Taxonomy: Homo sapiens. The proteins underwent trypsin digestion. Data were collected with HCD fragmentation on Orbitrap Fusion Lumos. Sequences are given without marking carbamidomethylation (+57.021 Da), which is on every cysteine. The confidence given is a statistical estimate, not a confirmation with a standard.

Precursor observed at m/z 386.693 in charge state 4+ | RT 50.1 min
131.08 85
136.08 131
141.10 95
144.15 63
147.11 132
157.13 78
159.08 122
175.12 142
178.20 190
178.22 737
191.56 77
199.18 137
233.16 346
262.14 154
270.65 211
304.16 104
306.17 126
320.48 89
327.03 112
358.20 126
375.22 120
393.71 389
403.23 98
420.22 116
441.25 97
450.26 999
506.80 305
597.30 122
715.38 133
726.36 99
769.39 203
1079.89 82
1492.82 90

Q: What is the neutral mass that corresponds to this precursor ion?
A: From (m/z − 1.00728) × 4 we get 1542.743 Da.

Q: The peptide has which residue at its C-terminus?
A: Arginine, R.

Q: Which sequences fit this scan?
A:
* EAFDK[GG]LDAHVER (prob. 0.99)

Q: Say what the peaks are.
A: 175.12 (y1) | 262.14 (y4-NH3++) | 270.65 (y4++) | 304.16 (y2) | 306.17 (y5++) | 403.23 (y3) | 420.22 (y7++) | 726.36 (y6)

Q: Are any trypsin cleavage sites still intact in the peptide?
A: Missed cleavages: none.

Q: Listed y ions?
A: y1, y2, y3, y4, y5, y6 and y7.

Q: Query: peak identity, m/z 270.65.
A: The ion y4++ gives the peak at m/z 270.65; it corresponds to the last 4 residues (HVER), charge 2+.